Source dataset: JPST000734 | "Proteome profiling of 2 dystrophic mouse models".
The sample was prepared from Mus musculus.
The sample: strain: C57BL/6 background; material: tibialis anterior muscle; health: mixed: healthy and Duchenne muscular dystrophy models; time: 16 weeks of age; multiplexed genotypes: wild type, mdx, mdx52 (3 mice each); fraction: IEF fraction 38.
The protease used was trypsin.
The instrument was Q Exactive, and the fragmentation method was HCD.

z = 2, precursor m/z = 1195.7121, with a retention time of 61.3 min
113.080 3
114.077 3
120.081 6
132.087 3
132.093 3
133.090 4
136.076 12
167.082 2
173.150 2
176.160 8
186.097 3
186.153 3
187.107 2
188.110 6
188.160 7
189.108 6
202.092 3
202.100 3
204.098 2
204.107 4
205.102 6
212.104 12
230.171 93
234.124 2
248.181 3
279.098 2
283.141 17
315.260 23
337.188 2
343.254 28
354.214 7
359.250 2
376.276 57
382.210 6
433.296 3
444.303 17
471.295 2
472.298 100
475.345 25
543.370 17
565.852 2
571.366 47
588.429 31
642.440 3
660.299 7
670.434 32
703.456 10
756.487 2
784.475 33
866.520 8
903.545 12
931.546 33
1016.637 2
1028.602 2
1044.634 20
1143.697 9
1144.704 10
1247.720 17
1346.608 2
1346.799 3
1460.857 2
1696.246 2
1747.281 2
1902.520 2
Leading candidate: (tmt)-IEVVNFLVPNAVYDIVK(tmt)
How sure: firm, 99%
Mods: a TMT 6/10/11-plex tag on the N-terminus and a TMT 6/10/11-plex tag on K17
Elemental formula: C108[13C]8H186N22[15N]2O29
Share of listed intensity explained: 87%
Source protein: Erlin-2 (Erlin2, Q8BFZ9)
Observed mass: 2389.410 Da
Order not shown by the fragments: P9-V12
Interpreted peaks:
113.080 3 unassigned
114.077 3 unassigned
120.081 6 imm(F)
132.087 3 unassigned
132.093 3 unassigned
133.090 4 unassigned
136.076 12 imm(Y)
167.082 2 unassigned
173.150 2 unassigned
176.160 8 unassigned
186.097 3 unassigned
186.153 3 unassigned
187.107 2 unassigned
188.110 6 unassigned
188.160 7 unassigned
189.108 6 unassigned
202.092 3 unassigned
202.100 3 unassigned
204.098 2 unassigned
204.107 4 unassigned
205.102 6 unassigned
212.104 12 int. PN
230.171 93 cleaved tag
234.124 2 unassigned
248.181 3 unassigned
279.098 2 int. YD
283.141 17 int. PNA
315.260 23 a1
337.188 2 unassigned
343.254 28 b1
354.214 7 unassigned
359.250 2 y1-NH3
376.276 57 y1
382.210 6 int. VPNA
433.296 3 unassigned
444.303 17 a2
471.295 2 unassigned
472.298 100 b2
475.345 25 y2
543.370 17 a3
565.852 2 unassigned
571.366 47 b3
588.429 31 y3
642.440 3 a4
660.299 7 int. PNAVYD
670.434 32 b4
703.456 10 y4
756.487 2 a5
784.475 33 b5
866.520 8 y5
903.545 12 a6
931.546 33 b6
1016.637 2 a7
1028.602 2 unassigned
1044.634 20 b7
1143.697 9 b8
1144.704 10 b8 iso1
1247.720 17 y9
1346.608 2 unassigned
1346.799 3 y10
1460.857 2 unassigned
1696.246 2 unassigned
1747.281 2 unassigned
1902.520 2 unassigned